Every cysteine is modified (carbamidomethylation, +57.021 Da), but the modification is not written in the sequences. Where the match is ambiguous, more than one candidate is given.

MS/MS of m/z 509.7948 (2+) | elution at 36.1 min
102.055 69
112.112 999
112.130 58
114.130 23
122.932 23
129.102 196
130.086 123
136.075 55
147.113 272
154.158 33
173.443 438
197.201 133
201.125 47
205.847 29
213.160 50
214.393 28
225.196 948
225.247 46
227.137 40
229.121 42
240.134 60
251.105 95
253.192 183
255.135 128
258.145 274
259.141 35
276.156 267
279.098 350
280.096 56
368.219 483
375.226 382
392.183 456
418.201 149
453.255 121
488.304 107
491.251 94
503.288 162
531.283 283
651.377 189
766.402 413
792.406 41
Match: (+26)-ILDYIVEK (prob. 90%)
Theoretical neutral mass: 1017.5746 Da | Error: +0.4 ppm | Explained intensity: 82% | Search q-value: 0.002 | Species: Fusobacterium nucleatum | Residues the ladder does not order: I1-L2
Peak labels: 112.112 (a1) | 225.196 (a2) | 368.219 (b3) | 392.183 (int(LDY)) | 766.402 (y6) | 375.226 (y3) | 279.098 (int(DY)) | 531.283 (b4) | 258.145 (y2-H2O) | 147.113 (y1) | 276.156 (y2) | 129.102 (y1-H2O) | 651.377 (y5) | 253.192 (b2) | 503.288 (a4) | 130.086 (y1-NH3) | 488.304 (y4) | 251.105 (int(DY-CO)) | 491.251 (int(DYIV)) | 102.055 (Imm-E) | 136.075 (Imm-Y) | 213.160 (int(IV)) | 201.125 (int(LD-CO)) | 229.121 (int(LD))

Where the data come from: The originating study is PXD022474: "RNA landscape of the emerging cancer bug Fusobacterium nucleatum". The sample was sourced from Fusobacterium nucleatum subsp. nucleatum ATCC 23726. Peptides were generated by digestion with trypsin. Tandem mass spectra were obtained on Orbitrap Fusion by means of HCD fragmentation.